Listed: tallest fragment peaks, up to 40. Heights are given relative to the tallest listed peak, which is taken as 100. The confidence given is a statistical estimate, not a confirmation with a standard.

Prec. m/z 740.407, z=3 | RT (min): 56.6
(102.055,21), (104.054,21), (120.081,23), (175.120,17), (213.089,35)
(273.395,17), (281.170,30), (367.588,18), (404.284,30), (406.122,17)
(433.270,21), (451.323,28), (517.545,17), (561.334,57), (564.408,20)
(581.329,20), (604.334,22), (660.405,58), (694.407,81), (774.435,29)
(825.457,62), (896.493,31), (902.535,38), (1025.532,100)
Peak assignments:
| m/z | ion |
|---|---|
| 175.120 | y1 |
| 604.334 | y5 |
| 774.435 | y7 |
| 561.334 | b2 |
| 660.405 | b3 |
| 902.535 | b5 |
| 102.055 | immonium E |
Rank 1: (tmtpro)-QQVLELLDSDGLVVC(cam)AR [fairly confident]
Modifications: a TMTpro tag on the N-terminus and carbamidomethylation on C15 | Formula: C89[13C]7H164N24[15N]2O31S | Theoretical neutral mass: 2218.1952 Da | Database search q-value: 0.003 | Protein: DNA repair endonuclease XPF (Ercc4, Q9QZD4) | Organism: Mus musculus | Residues whose order the peaks leave open: Q1-Q2, L4-E5, L6-D10, G11-L12, V13-A16

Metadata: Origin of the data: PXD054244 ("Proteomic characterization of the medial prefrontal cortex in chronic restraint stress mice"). Sample: Mus musculus. Protease for the digest: trypsin. What were the spectra measured on? Orbitrap Fusion Lumos.